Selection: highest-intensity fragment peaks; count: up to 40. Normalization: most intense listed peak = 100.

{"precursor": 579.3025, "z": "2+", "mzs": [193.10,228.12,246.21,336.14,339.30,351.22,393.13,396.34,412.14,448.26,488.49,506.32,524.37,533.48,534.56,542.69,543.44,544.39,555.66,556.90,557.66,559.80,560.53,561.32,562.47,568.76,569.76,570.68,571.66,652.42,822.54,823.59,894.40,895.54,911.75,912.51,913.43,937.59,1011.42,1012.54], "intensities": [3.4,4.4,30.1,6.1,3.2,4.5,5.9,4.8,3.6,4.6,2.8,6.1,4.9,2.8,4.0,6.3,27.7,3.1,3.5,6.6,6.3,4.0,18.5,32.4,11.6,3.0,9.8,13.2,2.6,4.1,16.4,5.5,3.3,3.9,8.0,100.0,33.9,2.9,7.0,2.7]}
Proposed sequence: [Carbamidomethyl]-YDGLKYDVK, probability 0.90
PTMs: carbamidomethylation on the N-terminus | Elemental formula: C53H80N12O17 | Calculated monoisotopic mass: 1156.5764 Da | Mass error: +12.1 ppm | Bond coverage: 7 of 8 | From protein: Translin (Tsn, Q62348) | Location: 195-203 | Residues the ladder does not order: Y6-D7
Annotation:
- 246.21: y2
- 524.37: y4
- 652.42: y5
- 822.54: y7
- 937.59: y8
- 336.14: b2
- 393.13: b3
- 912.51: b7
- 1011.42: b8
- 894.40: b7-H2O
- 895.54: b7-NH3
- 193.10: a1
- 570.68: precursor-H2O++
- 823.59: y7 isotope
- 913.43: b7 isotope
- 1012.54: b8 isotope

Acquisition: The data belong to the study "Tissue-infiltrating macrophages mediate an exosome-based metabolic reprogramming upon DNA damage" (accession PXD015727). The sample was sourced from Mus musculus. Conditions of this sample: run type: fraction series; material: bone marrow-derived macrophage conditioned medium; medium: serum-free medium; time: 24 hours culture; extract: SDS-PAGE gel slices, in-gel trypsin digest. The proteins had been digested by trypsin. The instrument in this experiment was LTQ Orbitrap. Low-resolution MS/MS; allow 0.5 m/z on fragment masses.